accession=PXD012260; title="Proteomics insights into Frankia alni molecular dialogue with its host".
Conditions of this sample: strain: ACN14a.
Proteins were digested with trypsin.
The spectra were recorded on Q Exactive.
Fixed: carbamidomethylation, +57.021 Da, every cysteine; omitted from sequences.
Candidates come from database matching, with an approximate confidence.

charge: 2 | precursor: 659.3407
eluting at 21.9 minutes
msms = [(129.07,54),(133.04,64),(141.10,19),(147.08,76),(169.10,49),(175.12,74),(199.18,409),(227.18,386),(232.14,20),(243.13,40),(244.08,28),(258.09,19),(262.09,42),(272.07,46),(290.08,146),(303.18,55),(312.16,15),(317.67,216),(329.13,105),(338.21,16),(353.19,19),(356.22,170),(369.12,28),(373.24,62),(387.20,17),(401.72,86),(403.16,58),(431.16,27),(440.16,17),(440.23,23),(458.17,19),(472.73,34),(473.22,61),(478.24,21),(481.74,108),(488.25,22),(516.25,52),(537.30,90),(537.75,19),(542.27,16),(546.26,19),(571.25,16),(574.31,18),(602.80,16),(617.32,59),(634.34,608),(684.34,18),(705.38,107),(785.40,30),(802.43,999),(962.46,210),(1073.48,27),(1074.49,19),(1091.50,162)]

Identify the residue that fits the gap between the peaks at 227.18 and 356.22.
The residue mass of glutamate (E) is 129.04, which matches the gap of 129.04.

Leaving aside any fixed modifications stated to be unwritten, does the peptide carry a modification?
No modification to report.

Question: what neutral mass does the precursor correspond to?
1316.667 Da. Working: subtract the proton mass 1.00728 from the m/z, then multiply by 2.

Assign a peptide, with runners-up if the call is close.
#1 LLECPAPPHQR [very strong, 99%]

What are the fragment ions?
  175.12 y1
  303.18 y2
  440.23 y3
  537.30 y4
  634.34 y5
  317.67 y5²⁺
  705.38 y6
  353.19 y6²⁺
  802.43 y7
  401.72 y7²⁺
  962.46 y8
  481.74 y8²⁺
  1091.50 y9
  546.26 y9²⁺
  602.80 y10²⁺
  227.18 b2
  356.22 b3
  516.25 b4
  684.34 b6
  617.32 y5-NH3
  785.40 y7-NH3
  473.22 y8-NH3²⁺
  338.21 b3-H2O
  199.18 a2
  488.25 a4
  141.10 internal-PA-CO
  169.10 internal-PA
  243.13 internal-LE
  258.09 internal-CP
  262.09 internal-EC-CO
  272.07 internal-EC-H2O
  290.08 internal-EC
  329.13 internal-CPA
  403.16 internal-LEC
  458.17 internal-ECPA
  133.04 Imm-C(cam)

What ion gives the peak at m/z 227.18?
m/z 227.18, ion b2, the first 2 residues (LL), charge 1+.

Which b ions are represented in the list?
b2, b3, b4 and b6.

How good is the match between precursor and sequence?
Error +0.7 ppm vs. calculated m/z 659.3402.

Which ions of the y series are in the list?
y1, y2, y3, y4, y5, y6, y7, y8, y9 and y10.